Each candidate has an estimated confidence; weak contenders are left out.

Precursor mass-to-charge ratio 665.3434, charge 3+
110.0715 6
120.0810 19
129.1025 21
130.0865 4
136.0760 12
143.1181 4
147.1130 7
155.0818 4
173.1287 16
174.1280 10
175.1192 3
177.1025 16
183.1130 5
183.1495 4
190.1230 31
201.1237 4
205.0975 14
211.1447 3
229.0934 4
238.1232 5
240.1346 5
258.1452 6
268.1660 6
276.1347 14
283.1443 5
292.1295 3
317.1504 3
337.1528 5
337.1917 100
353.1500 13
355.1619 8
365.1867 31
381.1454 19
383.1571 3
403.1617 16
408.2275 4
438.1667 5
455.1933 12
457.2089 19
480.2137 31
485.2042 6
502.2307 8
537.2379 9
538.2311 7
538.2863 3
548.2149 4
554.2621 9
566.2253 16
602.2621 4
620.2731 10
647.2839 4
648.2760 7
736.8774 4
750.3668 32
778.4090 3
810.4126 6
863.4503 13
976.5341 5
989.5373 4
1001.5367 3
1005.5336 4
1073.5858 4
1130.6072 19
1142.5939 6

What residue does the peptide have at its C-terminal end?
Lysine, symbol K.

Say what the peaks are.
{"y1": 147.1130, "y6": 778.4090, "y8": 1005.5336, "y9": 1142.5939, "y12++": 736.8774, "y13++": 810.4126, "b2": 205.0975, "b3": 276.1347, "y1-H2O": 129.1025, "y1-NH3": 130.0865, "y2-NH3": 258.1452, "a2": 177.1025, "imm. H": 110.0715, "imm. F": 120.0810}

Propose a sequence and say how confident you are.
GFAVFSN(deam)KHNIEIFNQK (confident)

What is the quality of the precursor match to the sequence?
The error is +1.3 ppm, given a calculated m/z of 665.3425.